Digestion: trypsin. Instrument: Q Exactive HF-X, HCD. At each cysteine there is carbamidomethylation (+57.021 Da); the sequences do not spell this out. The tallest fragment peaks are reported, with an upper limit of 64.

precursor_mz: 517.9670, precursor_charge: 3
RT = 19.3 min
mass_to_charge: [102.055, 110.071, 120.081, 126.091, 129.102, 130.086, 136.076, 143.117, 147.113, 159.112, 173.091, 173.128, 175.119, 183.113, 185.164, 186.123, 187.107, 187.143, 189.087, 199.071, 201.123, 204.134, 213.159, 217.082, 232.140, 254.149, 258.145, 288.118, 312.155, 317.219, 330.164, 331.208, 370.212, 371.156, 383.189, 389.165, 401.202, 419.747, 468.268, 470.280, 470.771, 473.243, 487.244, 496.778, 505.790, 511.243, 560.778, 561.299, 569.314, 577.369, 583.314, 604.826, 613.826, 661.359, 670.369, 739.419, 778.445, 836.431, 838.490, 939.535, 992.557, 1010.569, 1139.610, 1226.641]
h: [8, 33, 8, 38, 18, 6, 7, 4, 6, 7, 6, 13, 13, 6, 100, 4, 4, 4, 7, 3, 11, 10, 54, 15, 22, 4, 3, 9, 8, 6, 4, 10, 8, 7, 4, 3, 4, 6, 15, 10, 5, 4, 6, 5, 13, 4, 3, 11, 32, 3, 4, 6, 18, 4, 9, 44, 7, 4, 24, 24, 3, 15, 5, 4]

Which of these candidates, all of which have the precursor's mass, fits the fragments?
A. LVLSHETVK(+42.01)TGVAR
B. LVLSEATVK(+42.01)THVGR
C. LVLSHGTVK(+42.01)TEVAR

Answer: B
Matched b and y fragment ions: 6 for A, 17 for B and 6 for C.

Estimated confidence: secure
Ion assignments:
175.12 y1
232.14 y2
331.21 y3
468.27 y4
569.31 y5
739.42 y6
370.21 y6^2
838.49 y7
419.75 y7^2
939.54 y8
1010.57 y9
505.79 y9^2
1139.61 y10
1226.64 y11
613.83 y11^2
670.37 y12^2
213.16 b2
992.56 y9-18
604.83 y11-18^2
661.36 y12-18^2
185.16 a2
173.09 int. AT
173.13 int. LS-28
183.11 int. LS-18
189.09 int. SE-28
199.07 int. SE-18
201.12 int. LS
217.08 int. SE
288.12 int. SEA
312.16 int. LSE-18
330.16 int. LSE
389.17 int. SEAT
401.20 int. LSEA
102.06 E immonium
110.07 H immonium
126.09 K(ac)-17 immonium
143.12 K(ac) immonium